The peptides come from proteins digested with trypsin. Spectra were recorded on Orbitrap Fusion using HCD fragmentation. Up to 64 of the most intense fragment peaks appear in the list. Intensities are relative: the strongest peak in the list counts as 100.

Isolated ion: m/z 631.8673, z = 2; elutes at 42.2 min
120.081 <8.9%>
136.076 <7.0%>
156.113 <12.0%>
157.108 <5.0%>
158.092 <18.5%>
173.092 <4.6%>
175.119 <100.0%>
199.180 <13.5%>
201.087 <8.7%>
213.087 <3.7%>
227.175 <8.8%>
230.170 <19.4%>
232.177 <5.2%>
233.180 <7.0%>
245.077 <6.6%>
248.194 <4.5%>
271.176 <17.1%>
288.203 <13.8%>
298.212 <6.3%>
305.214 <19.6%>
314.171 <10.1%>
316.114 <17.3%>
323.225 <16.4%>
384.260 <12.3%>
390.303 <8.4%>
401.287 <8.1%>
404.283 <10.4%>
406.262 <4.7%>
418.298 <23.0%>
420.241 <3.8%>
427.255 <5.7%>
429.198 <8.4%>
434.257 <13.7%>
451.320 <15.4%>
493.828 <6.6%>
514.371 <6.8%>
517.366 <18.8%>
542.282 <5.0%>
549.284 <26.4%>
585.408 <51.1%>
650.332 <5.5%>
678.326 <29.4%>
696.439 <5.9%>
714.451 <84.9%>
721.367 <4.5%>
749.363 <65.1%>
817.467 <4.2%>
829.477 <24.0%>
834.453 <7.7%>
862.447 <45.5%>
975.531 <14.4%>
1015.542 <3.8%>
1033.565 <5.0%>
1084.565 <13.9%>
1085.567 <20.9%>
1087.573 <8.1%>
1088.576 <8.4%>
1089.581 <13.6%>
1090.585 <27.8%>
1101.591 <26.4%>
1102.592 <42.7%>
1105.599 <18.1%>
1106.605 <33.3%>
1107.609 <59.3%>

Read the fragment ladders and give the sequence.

Precursor record: m/z 631.8673 | charge 2+ | neutral mass 1261.720 Da.

y series from the C-terminal end, starting value H2O + H+ (19.018):
y1 175.119: +156.101 = R
y2 288.203: +113.084 = L/I
y3 401.287: +113.084 = L/I
y4 514.371: +113.084 = L/I
y5 585.408: +71.037 = A
y6 714.451: +129.043 = E
y7 829.477: +115.026 = D
From the last y ion up to MH+: 433.25 = E with the terminal +304.21

The b ladder begins at 1.007 (a proton) and is read from the N-terminus:
b1 434.257: +433.250 = E with the terminal +304.21
b2 549.284: +115.027 = D
b3 678.326: +129.042 = E
b4 749.363: +71.037 = A
b5 862.447: +113.084 = L/I
b6 975.531: +113.084 = L/I
From the final b ion to the full peptide (MH+, water subtracted): 269.19 = a gap that could be L/I + R

Calculated mass 1261.720 Da; matched peptide [TMTpro]-EDEALLIR. The masses do not tell L from I, so that choice is not read from the ladders.

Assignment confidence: 99%
Interpreted peaks:
- 175.119: y1
- 288.203: y2
- 401.287: y3
- 514.371: y4
- 585.408: y5
- 714.451: y6
- 829.477: y7
- 434.257: b1
- 549.284: b2
- 678.326: b3
- 749.363: b4
- 862.447: b5
- 975.531: b6
- 157.108: y1-H2O
- 158.092: y1-NH3
- 271.176: y2-NH3
- 384.260: y3-NH3
- 696.439: y6-H2O
- 406.262: a1
- 650.332: a3
- 721.367: a4
- 834.453: a5
- 173.092: internal-EA-CO
- 199.180: internal-LL-CO
- 201.087: internal-EA
- 227.175: internal-LL
- 245.077: internal-DE
- 298.212: internal-ALL
- 314.171: internal-EAL
- 316.114: internal-DEA
- 427.255: internal-EALL
- 429.198: internal-DEAL
- 305.214: tag ion